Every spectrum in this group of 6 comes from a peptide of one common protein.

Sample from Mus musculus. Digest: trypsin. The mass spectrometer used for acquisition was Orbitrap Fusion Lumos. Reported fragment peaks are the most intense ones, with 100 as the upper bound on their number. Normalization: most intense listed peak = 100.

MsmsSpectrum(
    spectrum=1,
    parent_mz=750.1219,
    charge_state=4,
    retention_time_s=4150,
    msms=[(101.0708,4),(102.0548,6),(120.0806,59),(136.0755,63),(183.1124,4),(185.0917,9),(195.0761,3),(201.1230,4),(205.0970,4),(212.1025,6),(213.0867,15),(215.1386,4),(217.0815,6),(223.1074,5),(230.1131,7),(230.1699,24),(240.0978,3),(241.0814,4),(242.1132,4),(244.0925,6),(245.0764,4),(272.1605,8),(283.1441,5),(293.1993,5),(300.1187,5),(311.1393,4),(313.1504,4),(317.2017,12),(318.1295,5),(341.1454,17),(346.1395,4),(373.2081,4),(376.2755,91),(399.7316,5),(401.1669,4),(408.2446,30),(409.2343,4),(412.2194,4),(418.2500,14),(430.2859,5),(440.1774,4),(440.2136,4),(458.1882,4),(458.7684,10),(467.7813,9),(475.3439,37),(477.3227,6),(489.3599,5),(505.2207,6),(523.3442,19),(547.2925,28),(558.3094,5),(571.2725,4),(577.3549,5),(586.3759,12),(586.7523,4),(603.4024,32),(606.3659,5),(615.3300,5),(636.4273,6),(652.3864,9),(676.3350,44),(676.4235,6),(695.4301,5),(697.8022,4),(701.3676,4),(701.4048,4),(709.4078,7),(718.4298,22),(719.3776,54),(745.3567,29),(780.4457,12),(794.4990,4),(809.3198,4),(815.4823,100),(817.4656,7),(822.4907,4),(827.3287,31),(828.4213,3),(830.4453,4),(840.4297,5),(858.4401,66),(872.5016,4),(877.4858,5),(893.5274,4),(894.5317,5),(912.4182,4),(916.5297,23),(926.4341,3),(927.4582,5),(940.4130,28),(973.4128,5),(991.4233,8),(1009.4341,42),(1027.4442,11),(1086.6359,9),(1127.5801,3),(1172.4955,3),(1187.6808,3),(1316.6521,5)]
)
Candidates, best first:
  [+229.1629]-STEEC[+47.9847]LSYFGVSETTGLTPDQVK[+229.1629] (90%)
Marked peaks:
m/z 376.2755: y1
m/z 475.3439: y2
m/z 603.4024: y3
m/z 718.4298: y4
m/z 815.4823: y5
m/z 408.2446: y5++
m/z 916.5297: y6
m/z 458.7684: y6++
m/z 1086.6359: y8
m/z 1187.6808: y9
m/z 317.2017: b1
m/z 418.2500: b2
m/z 547.2925: b3
m/z 676.3350: b4
m/z 827.3287: b5
m/z 940.4130: b6
m/z 1027.4442: b7
m/z 586.3759: y3-NH3
m/z 701.4048: y4-NH3
m/z 399.7316: y5-NH3++
m/z 809.3198: b5-H2O
m/z 1009.4341: b7-H2O
m/z 1172.4955: b8-H2O
m/z 912.4182: a6
m/z 183.1124: int LS-H2O
m/z 185.0917: int PD-CO
m/z 201.1230: int LS
m/z 205.0970: int FG
m/z 213.0867: int PD
m/z 215.1386: int LT
m/z 217.0815: int SE
m/z 244.0925: int DQ
m/z 272.1605: int TGL
m/z 283.1441: int YF-CO
m/z 300.1187: int SET-H2O
m/z 311.1393: int YF
m/z 318.1295: int SET
m/z 341.1454: int PDQ
m/z 373.2081: int TTGL
m/z 440.2136: int PDQV
m/z 101.0708: immonium Q
m/z 102.0548: immonium E
m/z 120.0806: immonium F
m/z 136.0755: immonium Y
m/z 230.1699: intact tag

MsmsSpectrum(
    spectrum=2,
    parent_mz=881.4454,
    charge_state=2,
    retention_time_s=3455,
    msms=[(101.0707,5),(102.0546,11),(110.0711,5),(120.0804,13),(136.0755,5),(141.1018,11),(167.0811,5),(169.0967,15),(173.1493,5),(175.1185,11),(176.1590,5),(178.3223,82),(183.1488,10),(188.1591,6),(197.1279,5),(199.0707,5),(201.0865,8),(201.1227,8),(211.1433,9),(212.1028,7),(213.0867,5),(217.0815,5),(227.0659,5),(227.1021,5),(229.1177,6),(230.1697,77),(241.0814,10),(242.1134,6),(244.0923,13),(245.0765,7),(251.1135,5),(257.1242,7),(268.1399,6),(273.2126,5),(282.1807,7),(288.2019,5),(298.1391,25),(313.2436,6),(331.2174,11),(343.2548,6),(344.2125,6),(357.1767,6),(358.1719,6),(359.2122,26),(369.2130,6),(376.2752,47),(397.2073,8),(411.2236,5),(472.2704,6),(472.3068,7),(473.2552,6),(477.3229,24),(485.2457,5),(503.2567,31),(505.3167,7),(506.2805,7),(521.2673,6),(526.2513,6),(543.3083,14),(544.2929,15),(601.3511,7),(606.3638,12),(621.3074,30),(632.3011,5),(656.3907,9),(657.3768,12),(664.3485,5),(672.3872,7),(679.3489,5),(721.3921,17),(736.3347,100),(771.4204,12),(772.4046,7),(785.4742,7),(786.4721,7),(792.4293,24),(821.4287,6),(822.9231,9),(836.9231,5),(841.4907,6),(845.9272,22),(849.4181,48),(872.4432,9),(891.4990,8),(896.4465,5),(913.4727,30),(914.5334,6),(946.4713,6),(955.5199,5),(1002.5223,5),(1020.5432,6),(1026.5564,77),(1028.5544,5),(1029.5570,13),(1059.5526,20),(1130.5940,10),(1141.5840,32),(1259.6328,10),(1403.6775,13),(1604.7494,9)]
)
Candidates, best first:
  [+229.1629]-EFDDLPLAEQREA (99%)
Marked peaks:
m/z 503.2567: y4
m/z 632.3011: y5
m/z 913.4727: y8
m/z 1026.5564: y9
m/z 1141.5840: y10
m/z 1403.6775: y12
m/z 359.2122: b1
m/z 506.2805: b2
m/z 621.3074: b3
m/z 736.3347: b4
m/z 849.4181: b5
m/z 946.4713: b6
m/z 1059.5526: b7
m/z 1130.5940: b8
m/z 1259.6328: b9
m/z 772.4046: b11++
m/z 836.9231: b12++
m/z 201.0865: y2-H2O
m/z 358.1719: y3-NH3
m/z 485.2457: y4-H2O
m/z 896.4465: y8-NH3
m/z 331.2174: a1
m/z 821.4287: a5
m/z 872.4432: prec-H2O++
m/z 282.1807: int PLA
m/z 411.2236: int PLAE
m/z 101.0707: immonium Q
m/z 102.0546: immonium E
m/z 120.0804: immonium F
m/z 230.1697: intact tag

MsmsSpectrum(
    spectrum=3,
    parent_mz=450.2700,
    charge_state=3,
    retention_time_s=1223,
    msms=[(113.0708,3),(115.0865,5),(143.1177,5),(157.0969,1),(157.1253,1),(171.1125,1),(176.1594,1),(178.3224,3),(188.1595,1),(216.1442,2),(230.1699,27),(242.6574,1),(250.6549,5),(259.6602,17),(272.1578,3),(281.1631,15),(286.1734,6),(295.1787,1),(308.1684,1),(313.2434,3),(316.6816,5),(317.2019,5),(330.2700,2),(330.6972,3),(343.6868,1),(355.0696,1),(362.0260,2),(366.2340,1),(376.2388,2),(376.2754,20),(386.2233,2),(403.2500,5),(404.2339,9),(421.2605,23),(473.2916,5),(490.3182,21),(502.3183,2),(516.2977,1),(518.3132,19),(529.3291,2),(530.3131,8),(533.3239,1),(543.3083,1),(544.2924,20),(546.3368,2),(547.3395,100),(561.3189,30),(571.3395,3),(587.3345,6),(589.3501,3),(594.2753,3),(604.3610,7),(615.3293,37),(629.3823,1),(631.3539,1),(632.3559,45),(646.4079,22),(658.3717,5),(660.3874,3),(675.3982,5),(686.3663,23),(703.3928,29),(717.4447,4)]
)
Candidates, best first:
  [+229.1629]-SSR[+0.9840]AAVGNK[+229.1629] (90%)
Marked peaks:
m/z 376.2754: y1
m/z 490.3182: y2
m/z 547.3395: y3
m/z 646.4079: y4
m/z 717.4447: y5
m/z 473.2916: y7++
m/z 317.2019: b1
m/z 404.2339: b2
m/z 561.3189: b3
m/z 281.1631: b3++
m/z 632.3559: b4
m/z 316.6816: b4++
m/z 703.3928: b5
m/z 529.3291: y3-H2O
m/z 530.3131: y3-NH3
m/z 629.3823: y4-NH3
m/z 386.2233: b2-H2O
m/z 543.3083: b3-H2O
m/z 544.2924: b3-NH3
m/z 272.1578: b3-H2O++
m/z 615.3293: b4-NH3
m/z 308.1684: b4-NH3++
m/z 686.3663: b5-NH3
m/z 343.6868: b5-NH3++
m/z 376.2388: a2
m/z 533.3239: a3
m/z 604.3610: a4
m/z 675.3982: a5
m/z 143.1177: int AV-CO
m/z 157.0969: int VG
m/z 171.1125: int AV
m/z 230.1699: intact tag

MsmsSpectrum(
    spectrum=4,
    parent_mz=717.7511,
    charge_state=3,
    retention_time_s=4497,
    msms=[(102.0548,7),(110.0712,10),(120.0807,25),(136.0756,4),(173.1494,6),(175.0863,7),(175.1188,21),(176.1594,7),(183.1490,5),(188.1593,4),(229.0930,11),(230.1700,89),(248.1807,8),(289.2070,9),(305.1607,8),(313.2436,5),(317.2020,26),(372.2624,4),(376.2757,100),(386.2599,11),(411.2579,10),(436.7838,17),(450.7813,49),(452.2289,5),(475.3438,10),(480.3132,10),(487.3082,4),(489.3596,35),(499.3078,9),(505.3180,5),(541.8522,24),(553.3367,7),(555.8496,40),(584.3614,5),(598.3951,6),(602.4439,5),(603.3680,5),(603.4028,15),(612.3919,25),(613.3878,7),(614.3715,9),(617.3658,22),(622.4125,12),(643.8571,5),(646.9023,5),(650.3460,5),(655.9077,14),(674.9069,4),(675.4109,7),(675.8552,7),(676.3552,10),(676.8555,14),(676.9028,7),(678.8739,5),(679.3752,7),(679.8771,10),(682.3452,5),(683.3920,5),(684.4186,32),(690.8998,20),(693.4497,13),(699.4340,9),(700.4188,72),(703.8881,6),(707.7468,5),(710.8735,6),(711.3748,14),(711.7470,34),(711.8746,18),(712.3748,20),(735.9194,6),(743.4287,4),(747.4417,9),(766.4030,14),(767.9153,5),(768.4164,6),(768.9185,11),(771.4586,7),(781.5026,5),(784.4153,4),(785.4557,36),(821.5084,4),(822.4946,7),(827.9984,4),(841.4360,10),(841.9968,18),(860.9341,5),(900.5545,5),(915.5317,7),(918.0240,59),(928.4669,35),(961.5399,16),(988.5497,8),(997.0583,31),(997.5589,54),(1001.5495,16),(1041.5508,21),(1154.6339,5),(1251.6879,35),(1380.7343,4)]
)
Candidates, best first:
  [+229.1629]-SPK[+229.1629]EPLISGW[+15.9949]LFFR (90%)
Marked peaks:
m/z 175.1188: y1
m/z 784.4153: y5
m/z 841.4360: y6
m/z 928.4669: y7
m/z 1041.5508: y8
m/z 1154.6339: y9
m/z 1251.6879: y10
m/z 1380.7343: y11
m/z 918.0240: y13++
m/z 317.2020: b1
m/z 386.2599: b3++
m/z 900.5545: b4
m/z 450.7813: b4++
m/z 499.3078: b5++
m/z 555.8496: b6++
m/z 612.3919: b7++
m/z 655.9077: b8++
m/z 684.4186: b9++
m/z 785.4557: b10++
m/z 841.9968: b11++
m/z 915.5317: b12++
m/z 305.1607: y2-NH3
m/z 452.2289: y3-NH3
m/z 646.9023: b8-H2O++
m/z 675.4109: b9-H2O++
m/z 289.2070: a1
m/z 711.7470: prec-H2O+++
m/z 411.2579: int PLIS
m/z 584.3614: int PK[+229.1629]E
m/z 102.0548: immonium E
m/z 120.0807: immonium F
m/z 230.1700: intact tag

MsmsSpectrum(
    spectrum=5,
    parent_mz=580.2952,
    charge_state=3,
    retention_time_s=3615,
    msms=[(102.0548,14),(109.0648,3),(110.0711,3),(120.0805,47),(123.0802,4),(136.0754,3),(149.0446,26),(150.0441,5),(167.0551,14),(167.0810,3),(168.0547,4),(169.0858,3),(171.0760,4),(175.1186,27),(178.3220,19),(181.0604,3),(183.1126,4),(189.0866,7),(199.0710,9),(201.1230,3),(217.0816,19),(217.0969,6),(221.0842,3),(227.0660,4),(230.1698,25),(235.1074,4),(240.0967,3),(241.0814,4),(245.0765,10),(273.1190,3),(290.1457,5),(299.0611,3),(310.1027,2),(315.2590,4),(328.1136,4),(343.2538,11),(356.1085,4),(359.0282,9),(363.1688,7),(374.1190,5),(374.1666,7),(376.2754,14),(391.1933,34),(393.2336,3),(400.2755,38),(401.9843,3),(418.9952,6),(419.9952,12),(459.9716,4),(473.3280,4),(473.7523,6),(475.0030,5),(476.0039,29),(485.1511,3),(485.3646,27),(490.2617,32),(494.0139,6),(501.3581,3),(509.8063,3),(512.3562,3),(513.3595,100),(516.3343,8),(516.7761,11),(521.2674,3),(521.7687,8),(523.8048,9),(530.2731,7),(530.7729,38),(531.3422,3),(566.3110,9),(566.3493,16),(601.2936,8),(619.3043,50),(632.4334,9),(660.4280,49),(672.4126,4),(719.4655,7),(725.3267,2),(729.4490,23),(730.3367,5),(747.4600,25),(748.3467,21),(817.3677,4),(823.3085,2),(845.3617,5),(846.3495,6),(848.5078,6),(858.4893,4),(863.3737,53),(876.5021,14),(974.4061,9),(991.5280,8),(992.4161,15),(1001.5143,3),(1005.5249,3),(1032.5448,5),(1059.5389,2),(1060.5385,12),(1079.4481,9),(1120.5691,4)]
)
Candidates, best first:
  [+229.1629]-IGIFSEN[+0.9840]EEVTDR (99%)
Marked peaks:
m/z 175.1186: y1
m/z 290.1457: y2
m/z 391.1933: y3
m/z 490.2617: y4
m/z 619.3043: y5
m/z 748.3467: y6
m/z 863.3737: y7
m/z 992.4161: y8
m/z 1079.4481: y9
m/z 343.2538: b1
m/z 400.2755: b2
m/z 513.3595: b3
m/z 660.4280: b4
m/z 747.4600: b5
m/z 876.5021: b6
m/z 991.5280: b7
m/z 1120.5691: b8
m/z 273.1190: y2-NH3
m/z 374.1666: y3-NH3
m/z 601.2936: y5-H2O
m/z 730.3367: y6-H2O
m/z 845.3617: y7-H2O
m/z 846.3495: y7-NH3
m/z 974.4061: y8-H2O
m/z 729.4490: b5-H2O
m/z 858.4893: b6-H2O
m/z 315.2590: a1
m/z 485.3646: a3
m/z 632.4334: a4
m/z 719.4655: a5
m/z 848.5078: a6
m/z 183.1126: int VT-H2O
m/z 189.0866: int SE-CO
m/z 199.0710: int SE-H2O
m/z 201.1230: int VT
m/z 217.0816: int SE
m/z 217.0969: int FS-H2O
m/z 227.0660: int EN[+0.9840]-H2O
m/z 235.1074: int FS
m/z 245.0765: int EN[+0.9840]
m/z 356.1085: int EN[+0.9840]E-H2O
m/z 374.1190: int EN[+0.9840]E
m/z 102.0548: immonium E
m/z 120.0805: immonium F
m/z 230.1698: intact tag

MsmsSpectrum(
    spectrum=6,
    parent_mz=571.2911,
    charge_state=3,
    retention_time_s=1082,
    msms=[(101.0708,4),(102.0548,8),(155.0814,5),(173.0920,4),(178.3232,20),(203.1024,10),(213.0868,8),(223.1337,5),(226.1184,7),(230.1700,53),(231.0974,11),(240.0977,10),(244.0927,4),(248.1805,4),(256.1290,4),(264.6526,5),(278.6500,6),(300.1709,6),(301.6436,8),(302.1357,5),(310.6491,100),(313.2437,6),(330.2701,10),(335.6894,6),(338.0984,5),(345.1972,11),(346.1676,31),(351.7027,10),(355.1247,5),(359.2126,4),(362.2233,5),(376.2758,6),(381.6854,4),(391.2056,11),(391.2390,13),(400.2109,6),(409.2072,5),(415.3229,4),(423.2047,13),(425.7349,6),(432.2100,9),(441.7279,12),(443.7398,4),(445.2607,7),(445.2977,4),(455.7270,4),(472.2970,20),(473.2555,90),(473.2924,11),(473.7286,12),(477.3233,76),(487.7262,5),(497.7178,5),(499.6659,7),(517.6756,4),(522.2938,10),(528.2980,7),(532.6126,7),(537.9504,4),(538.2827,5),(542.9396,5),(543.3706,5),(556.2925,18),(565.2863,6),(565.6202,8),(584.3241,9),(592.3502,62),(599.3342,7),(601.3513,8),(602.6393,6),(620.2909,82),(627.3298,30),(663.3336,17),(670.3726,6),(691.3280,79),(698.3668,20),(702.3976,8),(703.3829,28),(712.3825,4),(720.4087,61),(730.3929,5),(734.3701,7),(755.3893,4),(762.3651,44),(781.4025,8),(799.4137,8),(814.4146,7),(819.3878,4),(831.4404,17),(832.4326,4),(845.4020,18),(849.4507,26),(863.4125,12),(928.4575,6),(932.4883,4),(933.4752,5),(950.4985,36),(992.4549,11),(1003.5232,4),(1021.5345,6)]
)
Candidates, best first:
  [+229.1629]-DQM[+15.9949]AATEQDK[+229.1629]T (99%)
Marked peaks:
m/z 477.3233: y2
m/z 592.3502: y3
m/z 720.4087: y4
m/z 849.4507: y5
m/z 950.4985: y6
m/z 1021.5345: y7
m/z 345.1972: b1
m/z 473.2555: b2
m/z 620.2909: b3
m/z 691.3280: b4
m/z 762.3651: b5
m/z 863.4125: b6
m/z 992.4549: b7
m/z 102.0548: y1-H2O
m/z 702.3976: y4-H2O
m/z 703.3829: y4-NH3
m/z 351.7027: y4-H2O++
m/z 831.4404: y5-H2O
m/z 832.4326: y5-NH3
m/z 932.4883: y6-H2O
m/z 933.4752: y6-NH3
m/z 1003.5232: y7-H2O
m/z 556.2925: b3-CH4SO
m/z 627.3298: b4-CH4SO
m/z 698.3668: b5-CH4SO
m/z 799.4137: b6-CH4SO
m/z 845.4020: b6-H2O
m/z 928.4575: b7-CH4SO
m/z 445.2607: a2
m/z 663.3336: a4
m/z 734.3701: a5
m/z 565.2863: prec-H2O+++
m/z 565.6202: prec-NH3+++
m/z 155.0814: int AT-H2O
m/z 173.0920: int AT
m/z 203.1024: int TE-CO
m/z 213.0868: int TE-H2O
m/z 231.0974: int TE
m/z 244.0927: int QD
m/z 302.1357: int ATE
m/z 445.2977: int DK[+229.1629]-CO
m/z 473.2924: int DK[+229.1629]
m/z 601.3513: int QDK[+229.1629]
m/z 730.3929: int EQDK[+229.1629]
m/z 101.0708: immonium Q
m/z 230.1700: intact tag

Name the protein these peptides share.
Sarcoplasmic/endoplasmic reticulum calcium ATPase 1 (Atp2a1, Q8R429).

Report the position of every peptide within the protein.
STEECLSYFGVSETTGLTPDQVK (8-30), DQMAATEQDKT (237-247), SSRAAVGNK (503-511), IGIFSENEEVTDR (639-651), EFDDLPLAEQREA (657-669), SPKEPLISGWLFFR (823-836).

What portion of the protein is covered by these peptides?
83 of 994 residues; coverage 8%.